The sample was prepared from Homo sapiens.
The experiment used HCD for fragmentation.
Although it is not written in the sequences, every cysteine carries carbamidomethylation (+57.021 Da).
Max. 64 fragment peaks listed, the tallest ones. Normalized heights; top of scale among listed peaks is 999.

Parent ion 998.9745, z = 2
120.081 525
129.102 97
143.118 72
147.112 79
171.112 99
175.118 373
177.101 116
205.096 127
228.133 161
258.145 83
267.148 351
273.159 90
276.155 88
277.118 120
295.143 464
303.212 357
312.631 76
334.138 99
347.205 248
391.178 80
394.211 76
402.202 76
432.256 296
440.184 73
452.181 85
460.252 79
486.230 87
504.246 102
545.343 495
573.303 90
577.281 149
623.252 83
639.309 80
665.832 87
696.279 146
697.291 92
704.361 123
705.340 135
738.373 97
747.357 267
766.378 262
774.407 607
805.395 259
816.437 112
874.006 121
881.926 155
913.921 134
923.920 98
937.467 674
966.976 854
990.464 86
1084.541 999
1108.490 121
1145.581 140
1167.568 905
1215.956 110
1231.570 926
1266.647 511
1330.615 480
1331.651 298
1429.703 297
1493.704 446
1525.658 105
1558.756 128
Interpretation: GLGFEYVM[Oxidation]FYNDIEKR 99%
Calculated mass: 1995.9400 Da; Precursor error: -2.8 ppm; Share of listed intensity explained: 69%; Bond coverage: 12 of 15; Organism: Homo sapiens; Stretches of unproven order: G1-L2, F4-E5, N11-D12
Marked peaks:
120.081 525 Imm-F
129.102 97 ?
143.118 72 a_2
147.112 79 ?
171.112 99 b_2
175.118 373 y_1
177.101 116 int. GF-CO
205.096 127 int. GF
228.133 161 b_3
258.145 83 int. EK
267.148 351 ?
273.159 90 ?
276.155 88 ?
277.118 120 int. FE
295.143 464 ?
303.212 357 y_2
312.631 76 ?
334.138 99 int. GFE
347.205 248 ?
391.178 80 ?
394.211 76 ?
402.202 76 ?
432.256 296 y_3
440.184 73 int. FEY
452.181 85 ?
460.252 79 ?
486.230 87 b_5-H2O
504.246 102 b_5
545.343 495 y_4
573.303 90 ?
577.281 149 ?
623.252 83 ?
639.309 80 ?
665.832 87 y_10^2
696.279 146 ?
697.291 92 ?
704.361 123 ?
705.340 135 ?
738.373 97 ?
747.357 267 y_11^2
766.378 262 b_7
774.407 607 y_6
805.395 259 ?
816.437 112 ?
874.006 121 ?
881.926 155 y_14-CH4SO^2
913.921 134 y_14^2
923.920 98 ?
937.467 674 y_7
966.976 854 precursor-CH4SO^2
990.464 86 precursor-NH3^2
1084.541 999 y_8
1108.490 121 ?
1145.581 140 ?
1167.568 905 y_9-CH4SO
1215.956 110 ?
1231.570 926 y_9
1266.647 511 y_10-CH4SO
1330.615 480 ?
1331.651 298 ?
1429.703 297 y_11-CH4SO
1493.704 446 y_11
1525.658 105 ?
1558.756 128 y_12-CH4SO